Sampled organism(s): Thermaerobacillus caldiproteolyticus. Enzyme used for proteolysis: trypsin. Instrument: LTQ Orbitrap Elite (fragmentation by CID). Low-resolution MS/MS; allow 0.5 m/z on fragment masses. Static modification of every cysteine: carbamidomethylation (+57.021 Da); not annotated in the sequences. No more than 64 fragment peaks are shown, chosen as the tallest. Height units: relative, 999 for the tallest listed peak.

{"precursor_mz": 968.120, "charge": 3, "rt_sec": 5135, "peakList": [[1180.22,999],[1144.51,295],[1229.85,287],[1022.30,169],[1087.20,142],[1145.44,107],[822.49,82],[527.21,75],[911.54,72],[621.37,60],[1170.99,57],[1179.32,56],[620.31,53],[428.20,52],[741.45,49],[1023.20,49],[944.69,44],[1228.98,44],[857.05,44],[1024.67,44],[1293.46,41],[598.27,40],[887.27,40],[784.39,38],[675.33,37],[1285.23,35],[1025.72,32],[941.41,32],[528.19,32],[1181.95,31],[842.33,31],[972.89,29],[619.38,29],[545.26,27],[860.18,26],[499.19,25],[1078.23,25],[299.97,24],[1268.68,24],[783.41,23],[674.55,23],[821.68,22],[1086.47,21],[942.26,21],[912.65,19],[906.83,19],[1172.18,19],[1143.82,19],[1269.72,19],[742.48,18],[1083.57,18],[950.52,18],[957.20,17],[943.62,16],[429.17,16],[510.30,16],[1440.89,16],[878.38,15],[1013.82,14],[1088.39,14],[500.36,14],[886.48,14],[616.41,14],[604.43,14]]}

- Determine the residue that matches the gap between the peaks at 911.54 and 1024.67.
  With a residue mass of 113.08, leucine or isoleucine (L/I) matches the gap of 113.13.

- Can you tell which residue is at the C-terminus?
  Lysine (K)

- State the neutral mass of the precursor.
  Computed: 2901.338 Da. Method: (m/z − 1.00728) × 3.

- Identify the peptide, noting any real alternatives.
  EGMQVADEVGDETTGDMLLGIHQSLEK (confident)

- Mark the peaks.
  y21++ = 1144.51; y19++ = 1022.30; b5-H2O+ = 527.21; y8+ = 911.54; y6+ = 741.45; y9+ = 1024.67; y24++ = 1293.46; b6-H2O+ = 598.27; y9+ isotope = 1025.72; b9-H2O+ = 941.41; b8-H2O+ = 842.33; b5+ = 545.26; y11+ = 1268.68; b9-H2O+ isotope = 942.26; y8+ isotope = 912.65; y11+ isotope = 1269.72; y6+ isotope = 742.48; y13+ = 1440.89

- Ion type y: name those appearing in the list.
  y6, y8, y9, y11, y13, y19, y21 and y24.

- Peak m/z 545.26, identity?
  The ion b5+ gives the peak at m/z 545.26; it corresponds to the first 5 residues (EGMQV), charge 1+.